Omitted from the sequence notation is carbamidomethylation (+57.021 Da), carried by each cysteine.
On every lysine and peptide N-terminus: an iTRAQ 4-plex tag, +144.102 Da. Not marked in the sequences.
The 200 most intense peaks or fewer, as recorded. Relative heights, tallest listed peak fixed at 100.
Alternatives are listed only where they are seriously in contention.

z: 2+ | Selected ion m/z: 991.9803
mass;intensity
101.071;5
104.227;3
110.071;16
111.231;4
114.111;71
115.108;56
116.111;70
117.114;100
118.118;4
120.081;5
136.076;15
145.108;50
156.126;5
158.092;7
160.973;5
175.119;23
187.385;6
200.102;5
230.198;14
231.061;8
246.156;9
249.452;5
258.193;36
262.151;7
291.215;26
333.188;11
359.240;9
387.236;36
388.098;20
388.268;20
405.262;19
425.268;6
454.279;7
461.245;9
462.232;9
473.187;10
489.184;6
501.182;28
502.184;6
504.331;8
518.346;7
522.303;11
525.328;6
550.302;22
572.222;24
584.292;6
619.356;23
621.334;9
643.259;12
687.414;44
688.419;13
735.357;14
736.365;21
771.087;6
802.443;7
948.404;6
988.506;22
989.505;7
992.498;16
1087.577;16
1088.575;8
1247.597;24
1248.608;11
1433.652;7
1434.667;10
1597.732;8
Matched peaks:
m/z 175.119: y1+ +R
m/z 262.151: y2+ +S
m/z 333.188: y3+ +A
m/z 461.245: y4+ +Q
m/z 687.414: y6+ +LL
m/z 802.443: y7+ +D
m/z 988.506: y9+ +GE
m/z 1087.577: y10+ +V
m/z 1247.597: y11+ +C
m/z 258.193: b1+ +I
m/z 387.236: b2+ +E
m/z 550.302: b3+ +Y
m/z 621.334: b4+ +A
m/z 736.365: b5+ +D
m/z 158.092: y1-NH3+
m/z 230.198: a1+
m/z 359.240: a2+
m/z 522.303: a3+
m/z 200.102: int QA
m/z 101.071: Imm-Q
m/z 136.076: Imm-Y
m/z 145.108: whole tag
m/z 114.111: reporter ion
m/z 115.108: reporter ion
m/z 116.111: reporter ion
m/z 117.114: reporter ion
m/z 118.118: reporter ion isotope
m/z 688.419: y6+ isotope
m/z 989.505: y9+ isotope
m/z 1088.575: y10+ isotope
m/z 1248.608: y11+ isotope
Best match: IEYADCVGEDLLQASR - very strong
Modifications: only the fixed ones | Error: -3.9 ppm | Explained intensity: 66% | Bond coverage: 13 of 15 | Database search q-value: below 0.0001 | From protein: Ribosome-releasing factor 2, mitochondrial (Gfm2, Q8R2Q4) | Precursor neutral mass: 1981.946 Da

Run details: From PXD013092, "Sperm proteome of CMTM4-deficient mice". The material is from Mus musculus. Experimental condition: material: sperm; itraq mix: Cmtm4 knockout and wild type. Proteolysis was carried out with trypsin. Recorded on Q Exactive.